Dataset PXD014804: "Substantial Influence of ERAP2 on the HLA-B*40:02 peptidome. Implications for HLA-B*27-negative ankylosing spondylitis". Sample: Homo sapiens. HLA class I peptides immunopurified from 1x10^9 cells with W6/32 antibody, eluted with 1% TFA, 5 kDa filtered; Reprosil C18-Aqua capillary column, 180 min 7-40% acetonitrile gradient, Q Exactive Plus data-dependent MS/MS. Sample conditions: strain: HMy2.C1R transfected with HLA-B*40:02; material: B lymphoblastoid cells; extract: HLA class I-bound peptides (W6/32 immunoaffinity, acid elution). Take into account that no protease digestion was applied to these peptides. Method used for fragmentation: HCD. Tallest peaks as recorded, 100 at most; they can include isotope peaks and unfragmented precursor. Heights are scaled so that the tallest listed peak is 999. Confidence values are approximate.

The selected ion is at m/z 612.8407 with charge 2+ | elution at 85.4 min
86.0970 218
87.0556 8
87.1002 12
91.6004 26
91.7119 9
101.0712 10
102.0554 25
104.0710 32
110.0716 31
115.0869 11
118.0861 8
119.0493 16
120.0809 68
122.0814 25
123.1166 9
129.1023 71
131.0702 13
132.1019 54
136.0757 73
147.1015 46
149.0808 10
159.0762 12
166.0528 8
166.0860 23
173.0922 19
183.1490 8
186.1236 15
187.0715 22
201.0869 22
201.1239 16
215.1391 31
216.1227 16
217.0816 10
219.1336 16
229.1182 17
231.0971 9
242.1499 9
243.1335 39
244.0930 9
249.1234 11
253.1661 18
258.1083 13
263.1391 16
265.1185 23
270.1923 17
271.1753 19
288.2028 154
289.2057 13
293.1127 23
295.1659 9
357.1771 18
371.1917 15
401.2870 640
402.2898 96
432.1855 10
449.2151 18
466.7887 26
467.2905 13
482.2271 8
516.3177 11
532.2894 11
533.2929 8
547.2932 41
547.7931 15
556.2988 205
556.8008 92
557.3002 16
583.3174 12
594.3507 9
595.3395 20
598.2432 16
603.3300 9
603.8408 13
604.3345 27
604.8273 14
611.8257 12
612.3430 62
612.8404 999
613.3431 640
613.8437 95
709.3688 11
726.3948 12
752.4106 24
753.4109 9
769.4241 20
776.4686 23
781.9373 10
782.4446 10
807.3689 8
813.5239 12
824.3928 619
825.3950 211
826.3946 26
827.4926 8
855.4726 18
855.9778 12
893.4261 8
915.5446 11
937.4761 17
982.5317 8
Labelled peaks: 612.8404 (precursor++), 401.2870 (y3+), 613.3431 (precursor++ M+1), 824.3928 (b6+), 86.0970 (imm L/I), 825.3950 (b6+ M+1), 288.2028 (y2+), 402.2898 (y3+ M+1), 613.8437 (precursor++ M+2), 136.0757 (imm Y), 120.0809 (imm F), 132.1019 (y1+), 547.2932 (b8++), 604.3345 (precursor-NH3++), 826.3946 (b6+ M+2), 466.7887 (y7++), 102.0554 (imm E), 293.1127 (b2+), 265.1185 (a2+), 776.4686 (y6+), 271.1753 (y2-NH3+), 449.2151 (b3+), 270.1923 (y2-H2O+), 937.4761 (b7+), 229.1182 (LD internal), 201.1239 (LD-CO internal), 547.7931 (b8++ M+1), 467.2905 (y7++ M+1), 603.8408 (precursor-H2O++), 289.2057 (y2+ M+1), 87.1002 (imm L/I M+1), 532.2894 (RFLD internal), 915.5446 (y7-NH3+), 709.3688 (b5+), 516.3177 (y4+), 432.1855 (b3-NH3+), 807.3689 (b6-NH3+), 533.2929 (RFLD internal M+1)
Suggested sequence: YERFLDIRL, 0.99
Mods: none | Chemical formula: C57H89N15O15 | Intensity explained: 77% | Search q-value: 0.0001 | Source protein: CTP synthase 1 (CTPS1, P17812) | Taxon: Homo sapiens | Observed mass: 1223.667 Da